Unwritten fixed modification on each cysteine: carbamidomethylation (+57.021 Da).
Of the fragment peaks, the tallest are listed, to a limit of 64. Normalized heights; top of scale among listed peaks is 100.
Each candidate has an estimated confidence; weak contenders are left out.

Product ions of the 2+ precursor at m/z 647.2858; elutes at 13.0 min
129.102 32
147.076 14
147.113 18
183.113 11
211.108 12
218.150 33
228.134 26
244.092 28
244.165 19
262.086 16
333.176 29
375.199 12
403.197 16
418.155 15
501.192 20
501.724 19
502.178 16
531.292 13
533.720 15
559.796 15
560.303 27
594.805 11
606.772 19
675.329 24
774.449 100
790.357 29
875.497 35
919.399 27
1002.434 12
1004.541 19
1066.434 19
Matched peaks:
m/z 147.11: y1+ +K
m/z 218.15: y2+ +A
m/z 333.18: y3+ +D
m/z 560.30: y6+ +GGI
m/z 675.33: y7+ +D
m/z 790.36: y8+ +D
m/z 919.40: y9+ +E
m/z 1066.43: y10+ +M[Oxidation]
m/z 533.72: y10++
m/z 228.13: b2+ +LN
m/z 129.10: y1-H2O+
m/z 1002.43: y10-CH4SO+
m/z 501.72: y10-CH4SO++
m/z 211.11: b2-NH3+
Sequence: LNM[Oxidation]EDDGGIDAK
Estimated probability: 99%
Close rivals: nothing close
Mods: oxidation on M3 | Formula: C51H84N14O23S | Precursor error: +1.2 ppm | Intensity explained: 46% | Cleavages seen: 8 of 11 | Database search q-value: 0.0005 | Measured neutral mass: 1292.557 Da | Residues the ladder does not order: L1-N2, G7-I9

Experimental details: Experimental condition: material: biological traces on historical clothing; extract: SDS-PAGE single band, trypsin digest. Proteolytic enzyme: trypsin. Instrument for these spectra: Orbitrap Astral.